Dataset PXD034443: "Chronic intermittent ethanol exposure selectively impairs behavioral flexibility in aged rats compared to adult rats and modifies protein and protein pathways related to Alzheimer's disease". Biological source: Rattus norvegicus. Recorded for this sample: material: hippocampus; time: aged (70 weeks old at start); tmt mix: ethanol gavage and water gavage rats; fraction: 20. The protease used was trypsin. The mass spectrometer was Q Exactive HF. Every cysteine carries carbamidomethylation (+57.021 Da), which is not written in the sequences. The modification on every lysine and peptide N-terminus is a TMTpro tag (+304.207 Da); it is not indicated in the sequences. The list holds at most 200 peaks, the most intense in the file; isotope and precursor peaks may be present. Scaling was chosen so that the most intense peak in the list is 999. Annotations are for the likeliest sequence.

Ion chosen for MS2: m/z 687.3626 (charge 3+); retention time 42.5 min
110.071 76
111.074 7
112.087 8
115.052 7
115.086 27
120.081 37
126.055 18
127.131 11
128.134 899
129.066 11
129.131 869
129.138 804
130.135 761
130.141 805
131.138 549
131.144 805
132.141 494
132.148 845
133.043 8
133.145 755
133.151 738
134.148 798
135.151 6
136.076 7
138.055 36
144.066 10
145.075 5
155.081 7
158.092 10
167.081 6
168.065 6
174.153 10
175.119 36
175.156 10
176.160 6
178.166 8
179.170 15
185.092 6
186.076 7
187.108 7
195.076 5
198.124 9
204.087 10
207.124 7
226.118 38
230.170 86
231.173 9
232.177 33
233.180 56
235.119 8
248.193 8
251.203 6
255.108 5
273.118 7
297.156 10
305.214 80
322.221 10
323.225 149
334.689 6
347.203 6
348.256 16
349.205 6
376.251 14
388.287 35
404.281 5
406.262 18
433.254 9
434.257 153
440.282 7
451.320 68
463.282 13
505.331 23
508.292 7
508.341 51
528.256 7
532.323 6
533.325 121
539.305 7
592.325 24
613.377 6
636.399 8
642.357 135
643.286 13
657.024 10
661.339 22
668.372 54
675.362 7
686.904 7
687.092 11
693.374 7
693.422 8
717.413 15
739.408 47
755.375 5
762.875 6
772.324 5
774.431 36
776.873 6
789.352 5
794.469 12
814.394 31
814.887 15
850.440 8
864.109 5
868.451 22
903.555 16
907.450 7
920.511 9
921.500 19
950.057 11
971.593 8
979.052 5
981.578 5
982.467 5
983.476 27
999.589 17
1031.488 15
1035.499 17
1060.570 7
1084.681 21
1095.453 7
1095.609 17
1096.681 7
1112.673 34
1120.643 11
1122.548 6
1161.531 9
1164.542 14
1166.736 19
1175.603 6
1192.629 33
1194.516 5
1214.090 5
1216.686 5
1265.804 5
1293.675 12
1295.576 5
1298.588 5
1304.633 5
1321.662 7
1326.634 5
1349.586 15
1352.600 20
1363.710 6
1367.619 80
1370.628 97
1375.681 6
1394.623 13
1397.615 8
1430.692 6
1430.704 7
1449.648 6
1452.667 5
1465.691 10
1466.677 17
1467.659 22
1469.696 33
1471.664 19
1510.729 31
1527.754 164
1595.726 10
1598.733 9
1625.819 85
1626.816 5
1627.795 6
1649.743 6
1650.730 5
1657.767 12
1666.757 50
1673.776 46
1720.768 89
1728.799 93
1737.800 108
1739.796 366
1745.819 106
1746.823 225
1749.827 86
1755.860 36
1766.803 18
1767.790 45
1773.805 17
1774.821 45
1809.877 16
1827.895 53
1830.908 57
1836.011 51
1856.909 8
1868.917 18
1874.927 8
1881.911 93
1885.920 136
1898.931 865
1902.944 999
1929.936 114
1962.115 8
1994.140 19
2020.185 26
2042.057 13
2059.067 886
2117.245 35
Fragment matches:
tag reporter	128.134
tag reporter	129.131
tag reporter	132.148
tag reporter	130.141
tag reporter	131.144
tag reporter	129.138
tag reporter	134.148
tag reporter	130.135
tag reporter	133.145
tag reporter	133.151
tag reporter	131.138
tag reporter	132.141
y(11)	1527.754
b(1)	434.257
b(2)	533.325
whole tag	305.214
y(1)	451.320
y(3)	668.372
y(2)	508.341
y(4)	739.408
imm(F)	120.081
b(5)	774.431
b(8)	1192.629
y(11)-NH3	1510.729
y(6)	983.476
a(2)	505.331
b(9)²⁺	661.339
y(5)	868.451
b(6)	921.500
a(1)	406.262
b(4)	717.413
a(9)	1293.675
tag reporter	127.131
imm(C(cam))	133.043
imm(R-NH3)	112.087
y(5)-H2O	850.440
b(9)	1321.662
y(10)	1430.704
b(7)-NH3	1060.570
b(7)²⁺	539.305
b(8)-NH3	1175.603
tag reporter	135.151
y(3)²⁺	334.689
b(11)²⁺	776.873
y(7)-NH3	1122.548
b(10)-NH3	1375.681
b(9)-NH3	1304.633
y(11)-H2O²⁺	755.375
y(9)-NH3	1326.634
Suggested sequence: EVPSGFRDEACGK - 90%
Modified residues: only the fixed ones
Chemical formula: C76[13C]14H144N20[15N]4O28S
Calculated monoisotopic mass: 2059.0654 Da
Error: +0.3 ppm
Intensity explained: 60%
Bonds covered: 12 of 12
Precursor neutral mass: 2059.066 Da